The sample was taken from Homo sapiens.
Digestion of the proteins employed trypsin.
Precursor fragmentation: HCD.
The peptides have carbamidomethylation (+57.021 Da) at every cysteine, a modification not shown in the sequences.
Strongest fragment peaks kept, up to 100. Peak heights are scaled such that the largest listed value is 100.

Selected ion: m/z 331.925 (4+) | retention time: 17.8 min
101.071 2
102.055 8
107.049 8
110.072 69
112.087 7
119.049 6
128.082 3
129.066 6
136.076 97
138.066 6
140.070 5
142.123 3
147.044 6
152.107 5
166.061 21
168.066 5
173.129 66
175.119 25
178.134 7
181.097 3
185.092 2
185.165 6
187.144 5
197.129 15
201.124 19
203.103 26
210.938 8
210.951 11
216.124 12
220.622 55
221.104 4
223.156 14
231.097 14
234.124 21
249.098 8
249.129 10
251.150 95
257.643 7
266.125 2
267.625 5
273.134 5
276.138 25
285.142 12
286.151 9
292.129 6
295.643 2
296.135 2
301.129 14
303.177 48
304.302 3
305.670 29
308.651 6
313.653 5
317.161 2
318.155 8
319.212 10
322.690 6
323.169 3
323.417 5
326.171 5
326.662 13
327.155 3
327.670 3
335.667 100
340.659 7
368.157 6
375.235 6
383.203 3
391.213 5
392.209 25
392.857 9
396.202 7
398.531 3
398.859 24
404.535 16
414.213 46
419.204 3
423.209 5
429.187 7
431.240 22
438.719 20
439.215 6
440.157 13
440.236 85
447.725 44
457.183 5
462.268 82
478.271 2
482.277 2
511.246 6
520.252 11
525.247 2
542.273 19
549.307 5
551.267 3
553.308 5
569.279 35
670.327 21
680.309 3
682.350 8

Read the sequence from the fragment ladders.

The precursor is at m/z 331.925, its charge is 4+, and its neutral mass is 1323.671 Da.

Stepping through the y ions from the C-terminus, beginning from water plus a proton (19.018):
y1 175.119: +156.101 = R
y2 303.177: +128.058 = Q
y3 440.236: +137.059 = H
y4 569.279: +129.043 = E
y5 670.327: +101.048 = T
Gap between the last y ion and the whole peptide (MH+): 654.35 = a gap, not read here

b series read N-terminus first; origin at a proton (1.007):
b2 251.150: +250.143 = a gap that could be H + L/I
b3 414.213: +163.063 = Y
b4 542.273: +128.060 = Q

Joining the ladders at b 542.273 and y 670.327: 113.09 = L/I

Combined: [gap 250.143]YQLTEHQR. These steps give only the mass of each gap. L = Leu or Ile.

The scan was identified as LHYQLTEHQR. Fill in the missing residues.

LH weighs 250.143, for the gap of 250.143.
Peptide mass: 1323.668 Da (calculated).

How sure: 0.99
Matched peaks:
- imm Q, 101.071
- imm E, 102.055
- imm H, 110.072
- imm R-17, 112.087
- imm Y, 136.076
- y1, 175.119
- int(TE-28), 203.103
- y3^2+, 220.622
- a2, 223.156
- int(TE), 231.097
- b2, 251.150
- int(HQ), 266.125
- int(HY-28), 273.134
- y4-18^2+, 276.138
- y4^2+, 285.142
- y2-17, 286.151
- int(YQ), 292.129
- int(HY), 301.129
- y2, 303.177
- y5-18^2+, 326.662
- y5-17^2+, 327.155
- p-17^4+, 327.670
- y5^2+, 335.667
- int(TEH), 368.157
- y6-18^2+, 383.203
- y6^2+, 392.209
- b3-18, 396.202
- y9^3+, 404.535
- b3, 414.213
- y3-17, 423.209
- int(HYQ), 429.187
- y3, 440.236
- y7-17^2+, 447.725
- b4-17, 525.247
- b4, 542.273
- y4-18, 551.267
- y4, 569.279
- y5, 670.327